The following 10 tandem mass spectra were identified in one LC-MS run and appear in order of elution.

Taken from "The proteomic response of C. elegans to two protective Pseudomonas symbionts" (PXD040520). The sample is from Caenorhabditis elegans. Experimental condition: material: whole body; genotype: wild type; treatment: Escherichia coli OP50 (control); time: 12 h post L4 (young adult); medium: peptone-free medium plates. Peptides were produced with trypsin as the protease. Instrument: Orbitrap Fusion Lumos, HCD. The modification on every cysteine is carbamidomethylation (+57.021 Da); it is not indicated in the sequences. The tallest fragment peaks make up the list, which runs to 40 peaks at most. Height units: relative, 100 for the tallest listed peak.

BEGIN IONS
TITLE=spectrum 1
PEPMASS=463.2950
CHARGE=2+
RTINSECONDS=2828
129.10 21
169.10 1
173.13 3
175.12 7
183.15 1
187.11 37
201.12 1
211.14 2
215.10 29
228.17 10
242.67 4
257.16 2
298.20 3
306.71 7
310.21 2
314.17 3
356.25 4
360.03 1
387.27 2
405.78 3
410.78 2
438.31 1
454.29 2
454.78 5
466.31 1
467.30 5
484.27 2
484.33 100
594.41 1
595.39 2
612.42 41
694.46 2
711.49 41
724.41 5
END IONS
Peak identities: 175.12 -> y1 +R; 387.27 -> y3 +LV; 484.33 -> y4 +P; 242.67 -> y4++; 612.42 -> y5 +K; 306.71 -> y5++; 711.49 -> y6 +V; 356.25 -> y6++; 405.78 -> y7++ +V; 215.10 -> b2 +DV; 314.17 -> b3 +V; 257.16 -> y2-NH3; 467.30 -> y4-NH3; 595.39 -> y5-NH3; 298.20 -> y5-NH3++; 694.46 -> y6-NH3; 187.11 -> a2; 454.29 -> prec-H2O++; 454.78 -> prec-NH3++; 183.15 -> int. PL-CO; 211.14 -> int. PL; 228.17 -> int. VK; 310.21 -> int. PLV; 438.31 -> int. VKPL
Sequences that fit:
* DVVKPLVR: 99%

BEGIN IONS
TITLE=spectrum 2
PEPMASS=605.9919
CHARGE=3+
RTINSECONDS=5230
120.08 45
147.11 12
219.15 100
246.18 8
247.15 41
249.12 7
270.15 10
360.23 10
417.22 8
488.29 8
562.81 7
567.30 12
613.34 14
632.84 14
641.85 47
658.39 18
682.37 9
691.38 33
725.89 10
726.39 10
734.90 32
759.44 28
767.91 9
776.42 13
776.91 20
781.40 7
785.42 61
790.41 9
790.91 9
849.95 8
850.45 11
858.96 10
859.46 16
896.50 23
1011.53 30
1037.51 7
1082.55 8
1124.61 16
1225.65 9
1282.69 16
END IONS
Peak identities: 147.11 -> y1 +K; 246.18 -> y2 +V; 360.23 -> y3 +N; 488.29 -> y4 +Q; 658.39 -> y6 +GI; 759.44 -> y7 +T; 896.50 -> y8 +H; 1011.53 -> y9 +D; 1124.61 -> y10 +L; 562.81 -> y10++; 1225.65 -> y11 +T; 613.34 -> y11++; 1282.69 -> y12 +G; 641.85 -> y12++; 691.38 -> y13++ +V; 734.90 -> y14++ +S; 785.42 -> y15++ +T; 858.96 -> y16++ +F; 247.15 -> b2 +VF; 632.84 -> y12-H2O++; 682.37 -> y13-H2O++; 725.89 -> y14-H2O++; 726.39 -> y14-NH3++; 776.42 -> y15-H2O++; 776.91 -> y15-NH3++; 849.95 -> y16-H2O++; 850.45 -> y16-NH3++; 417.22 -> b4-H2O; 219.15 -> a2; 249.12 -> int. FT; 120.08 -> imm F; 859.46 -> y16++ M+1
Sequences that fit:
* VFTSVGTLDHTGIQNVK: 99%

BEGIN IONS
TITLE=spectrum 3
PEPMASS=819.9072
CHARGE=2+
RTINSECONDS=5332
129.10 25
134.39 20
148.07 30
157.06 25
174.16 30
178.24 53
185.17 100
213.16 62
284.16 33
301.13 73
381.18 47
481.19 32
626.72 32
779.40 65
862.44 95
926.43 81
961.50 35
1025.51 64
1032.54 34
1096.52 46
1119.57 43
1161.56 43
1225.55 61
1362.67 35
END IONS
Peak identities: 381.18 -> y3 +M[Oxidation]SK; 779.40 -> y7; 926.43 -> y8 +M[Oxidation]; 1025.51 -> y9 +V; 1096.52 -> y10 +A; 213.16 -> b2 +LV; 129.10 -> y1-H2O; 862.44 -> y8-CH4SO; 961.50 -> y9-CH4SO; 1032.54 -> y10-CH4SO; 1119.57 -> y11-CH4SO; 1362.67 -> y13-CH4SO; 185.17 -> a2
Sequences that fit:
* LVENSAVM[Oxidation]GDLLM[Oxidation]SK: 90%

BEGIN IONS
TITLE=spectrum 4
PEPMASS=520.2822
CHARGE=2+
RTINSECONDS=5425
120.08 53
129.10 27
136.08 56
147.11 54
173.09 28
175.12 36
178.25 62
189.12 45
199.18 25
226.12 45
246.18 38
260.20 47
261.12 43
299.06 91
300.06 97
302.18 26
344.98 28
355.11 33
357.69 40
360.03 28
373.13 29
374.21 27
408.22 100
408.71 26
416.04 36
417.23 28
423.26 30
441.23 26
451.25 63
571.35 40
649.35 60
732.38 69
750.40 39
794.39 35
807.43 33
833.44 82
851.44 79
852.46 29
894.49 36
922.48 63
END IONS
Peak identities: 189.12 -> y2 +AV; 451.25 -> b3 +RFF; 649.35 -> b5 +PT; 750.40 -> b6 +T; 851.44 -> b7 +T; 922.48 -> b8 +A; 732.38 -> b6-H2O; 833.44 -> b7-H2O; 894.49 -> a8; 120.08 -> imm F
Sequences that fit:
* RFFPTTTAV: 99%

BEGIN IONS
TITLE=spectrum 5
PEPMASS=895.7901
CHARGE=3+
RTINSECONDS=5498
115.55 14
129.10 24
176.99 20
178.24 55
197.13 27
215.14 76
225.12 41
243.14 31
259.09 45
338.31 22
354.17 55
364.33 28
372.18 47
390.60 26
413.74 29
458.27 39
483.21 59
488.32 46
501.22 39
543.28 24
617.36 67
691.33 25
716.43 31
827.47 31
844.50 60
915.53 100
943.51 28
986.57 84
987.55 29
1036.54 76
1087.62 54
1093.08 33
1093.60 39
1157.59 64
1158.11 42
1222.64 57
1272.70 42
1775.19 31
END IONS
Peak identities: 488.32 -> y4; 617.36 -> y5 +E; 716.43 -> y6 +V; 844.50 -> y7 +Q; 915.53 -> y8 +A; 458.27 -> y8++; 986.57 -> y9 +A; 1087.62 -> y10 +T; 1272.70 -> y13 +GGA; 943.51 -> y18++; 1036.54 -> y20++ +GE; 1093.08 -> y21++ +L; 1157.59 -> y22++ +E; 243.14 -> b2 +EL; 372.18 -> b3 +E; 501.22 -> b4 +E; 129.10 -> y1-H2O; 827.47 -> y7-NH3; 413.74 -> y7-H2O++; 225.12 -> b2-H2O; 354.17 -> b3-H2O; 483.21 -> b4-H2O; 215.14 -> a2; 259.09 -> int. EE
Sequences that fit:
* ELEELGEKLDEQGGATAAQVEVNKK: 99%

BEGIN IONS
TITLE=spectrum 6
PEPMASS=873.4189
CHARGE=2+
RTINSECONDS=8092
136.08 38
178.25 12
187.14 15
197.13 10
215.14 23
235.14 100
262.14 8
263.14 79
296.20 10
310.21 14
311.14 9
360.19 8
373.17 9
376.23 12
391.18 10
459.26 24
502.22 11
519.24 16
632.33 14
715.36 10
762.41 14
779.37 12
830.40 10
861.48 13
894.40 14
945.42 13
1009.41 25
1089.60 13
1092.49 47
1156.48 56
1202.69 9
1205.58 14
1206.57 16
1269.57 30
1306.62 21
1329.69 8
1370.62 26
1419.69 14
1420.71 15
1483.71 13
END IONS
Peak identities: 262.14 -> y2 +DK; 391.18 -> y3 +E; 519.24 -> y4 +Q; 632.33 -> y5 +L; 779.37 -> y6 +M[Oxidation]; 894.40 -> y7 +D; 1009.41 -> y8 +D; 1156.48 -> y9 +F; 1269.57 -> y10 +L; 1370.62 -> y11 +T; 1483.71 -> y12 +L; 263.14 -> b2 +YV; 376.23 -> b3 +L; 373.17 -> y3-H2O; 502.22 -> y4-NH3; 715.36 -> y6-CH4SO; 830.40 -> y7-CH4SO; 945.42 -> y8-CH4SO; 1092.49 -> y9-CH4SO; 1205.58 -> y10-CH4SO; 1306.62 -> y11-CH4SO; 459.26 -> b4-H2O; 235.14 -> a2; 187.14 -> int. LT-CO; 197.13 -> int. LT-H2O; 215.14 -> int. LT; 136.08 -> imm Y
Sequences that fit:
* YVLTLFDDM[Oxidation]LQEDK: 99%

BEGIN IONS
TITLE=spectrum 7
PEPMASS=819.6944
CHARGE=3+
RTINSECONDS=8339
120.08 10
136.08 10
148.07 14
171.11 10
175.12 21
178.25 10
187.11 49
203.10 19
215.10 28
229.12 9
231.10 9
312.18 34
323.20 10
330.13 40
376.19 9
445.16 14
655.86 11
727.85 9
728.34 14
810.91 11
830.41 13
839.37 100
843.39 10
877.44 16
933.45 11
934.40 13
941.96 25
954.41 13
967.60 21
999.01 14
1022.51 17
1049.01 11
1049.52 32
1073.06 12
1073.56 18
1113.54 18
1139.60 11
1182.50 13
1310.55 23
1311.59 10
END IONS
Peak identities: 175.12 -> y1 +R; 312.18 -> y2 +H; 839.37 -> y7; 1182.50 -> y10 +DLD; 1310.55 -> y11 +Q; 934.40 -> y16++; 215.10 -> b2 +DV; 330.13 -> b3 +D; 187.11 -> a2; 171.11 -> int. IG; 229.12 -> int. DL; 445.16 -> int. GEEE; 120.08 -> imm F
Sequences that fit:
* DVDFIGEEEIQDLDPEDADHR: 90%

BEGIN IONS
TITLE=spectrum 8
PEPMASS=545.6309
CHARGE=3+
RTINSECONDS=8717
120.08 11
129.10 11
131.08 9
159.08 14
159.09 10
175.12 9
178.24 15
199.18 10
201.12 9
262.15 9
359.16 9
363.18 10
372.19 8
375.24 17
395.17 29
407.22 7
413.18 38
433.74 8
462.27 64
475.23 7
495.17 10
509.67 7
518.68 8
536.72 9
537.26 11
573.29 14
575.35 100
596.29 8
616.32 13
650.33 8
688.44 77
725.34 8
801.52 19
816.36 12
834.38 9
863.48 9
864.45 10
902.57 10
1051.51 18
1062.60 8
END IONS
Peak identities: 175.12 -> y1 +R; 262.15 -> y2 +S; 375.24 -> y3 +L; 462.27 -> y4 +S; 575.35 -> y5 +L; 688.44 -> y6 +I; 801.52 -> y7 +L; 902.57 -> y8 +T; 1062.60 -> y9 +C; 159.08 -> b2 +SA; 359.16 -> b4 +AE; 573.29 -> b6 +LT; 834.38 -> b8 +CT; 816.36 -> b8-H2O; 131.08 -> a2; 201.12 -> int. LS
Sequences that fit:
* SAAELTCTLILSLSR: 99%

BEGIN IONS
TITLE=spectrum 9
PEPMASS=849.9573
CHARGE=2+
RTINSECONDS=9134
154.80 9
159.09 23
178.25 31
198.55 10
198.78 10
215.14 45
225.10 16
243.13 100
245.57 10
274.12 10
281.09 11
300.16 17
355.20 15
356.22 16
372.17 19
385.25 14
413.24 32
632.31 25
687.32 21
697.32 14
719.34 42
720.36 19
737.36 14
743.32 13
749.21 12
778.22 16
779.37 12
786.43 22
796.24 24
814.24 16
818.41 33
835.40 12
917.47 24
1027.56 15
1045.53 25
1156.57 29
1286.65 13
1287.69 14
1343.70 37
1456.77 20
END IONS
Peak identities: 632.31 -> y5; 719.34 -> y6 +S; 818.41 -> y7 +V; 917.47 -> y8 +V; 1045.53 -> y9 +Q; 1343.70 -> y12 +GLQ; 1456.77 -> y13 +L; 243.13 -> b2 +IE; 356.22 -> b3 +L; 413.24 -> b4 +G; 1156.57 -> y10-NH3; 215.14 -> a2; 225.10 -> int. SH; 300.16 -> int. ELG; 372.17 -> int. SHF
Sequences that fit:
* IELGLQQVVSHFSEL: 99%

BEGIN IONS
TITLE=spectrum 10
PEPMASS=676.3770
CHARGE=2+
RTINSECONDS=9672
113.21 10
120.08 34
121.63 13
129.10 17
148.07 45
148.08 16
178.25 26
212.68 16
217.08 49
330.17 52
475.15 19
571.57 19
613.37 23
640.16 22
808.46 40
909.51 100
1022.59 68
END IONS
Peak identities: 808.46 -> y7; 909.51 -> y8 +T; 1022.59 -> y9 +I; 217.08 -> b2 +TD; 330.17 -> b3 +I; 129.10 -> y1-H2O; 120.08 -> imm F
Sequences that fit:
* TDIITSFINSLK: 90%